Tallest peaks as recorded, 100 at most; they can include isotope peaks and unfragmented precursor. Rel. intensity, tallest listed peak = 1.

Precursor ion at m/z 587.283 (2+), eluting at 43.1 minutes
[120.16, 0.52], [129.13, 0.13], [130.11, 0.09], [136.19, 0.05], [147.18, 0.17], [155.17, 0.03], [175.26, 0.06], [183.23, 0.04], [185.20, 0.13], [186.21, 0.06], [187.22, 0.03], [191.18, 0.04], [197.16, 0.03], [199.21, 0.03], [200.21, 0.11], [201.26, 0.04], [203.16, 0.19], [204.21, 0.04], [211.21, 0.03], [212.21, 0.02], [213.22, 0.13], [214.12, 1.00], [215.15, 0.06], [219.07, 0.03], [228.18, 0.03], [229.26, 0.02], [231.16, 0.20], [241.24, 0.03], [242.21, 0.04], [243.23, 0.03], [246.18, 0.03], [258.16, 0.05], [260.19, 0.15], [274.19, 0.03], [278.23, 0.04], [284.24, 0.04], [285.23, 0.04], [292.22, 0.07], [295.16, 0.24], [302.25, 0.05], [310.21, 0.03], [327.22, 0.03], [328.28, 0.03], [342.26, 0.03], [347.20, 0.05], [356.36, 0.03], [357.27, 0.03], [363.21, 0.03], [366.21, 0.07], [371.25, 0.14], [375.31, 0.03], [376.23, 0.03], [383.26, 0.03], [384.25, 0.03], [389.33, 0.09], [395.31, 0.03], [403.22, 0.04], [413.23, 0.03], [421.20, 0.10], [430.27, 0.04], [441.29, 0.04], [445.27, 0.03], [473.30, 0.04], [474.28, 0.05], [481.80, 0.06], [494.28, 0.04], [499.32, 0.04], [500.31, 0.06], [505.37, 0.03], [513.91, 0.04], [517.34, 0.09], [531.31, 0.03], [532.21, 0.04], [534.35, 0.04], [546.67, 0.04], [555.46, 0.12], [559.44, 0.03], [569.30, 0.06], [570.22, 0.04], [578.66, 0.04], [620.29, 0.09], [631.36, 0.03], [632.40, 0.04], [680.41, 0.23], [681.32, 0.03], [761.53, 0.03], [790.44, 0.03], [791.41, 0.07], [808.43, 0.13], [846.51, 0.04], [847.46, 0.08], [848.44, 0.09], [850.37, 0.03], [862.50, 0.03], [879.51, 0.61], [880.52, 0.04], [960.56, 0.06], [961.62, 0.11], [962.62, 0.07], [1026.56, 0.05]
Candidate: FM(ox)AQYQELK
Confidence in the match: firm, 99%
Not ruled out: none
PTMs: oxidation on M2; Calculated monoisotopic mass: 1172.5536 Da; Intensity explained: 32%; Bonds covered: 8 of 8; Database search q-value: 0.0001; Measured neutral mass: 1172.551 Da; Order not shown by the fragments: none
Explained peaks:
147.18 → y1
260.19 → y2
389.33 → y3
517.34 → y4
680.41 → y5
808.43 → y6
879.51 → y7
1026.56 → y8
295.16 → b2
366.21 → b3
494.28 → b4
129.13 → y1-H2O
242.21 → y2-H2O
371.25 → y3-H2O
499.32 → y4-H2O
500.31 → y4-NH3
790.44 → y6-H2O
791.41 → y6-NH3
862.50 → y7-NH3
136.19 → imm. Y
681.32 → y5 iso1
880.52 → y7 iso1

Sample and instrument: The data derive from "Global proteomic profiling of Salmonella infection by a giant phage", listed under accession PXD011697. The sample: organism: Salmonella enterica serovar Typhimurium; material: cells; medium: M9CA medium with glucose. The protein sample was treated with trypsin for digestion. MS instrument: Orbitrap Fusion Lumos. Fragments were measured at unit resolution, so match them within 0.5 m/z.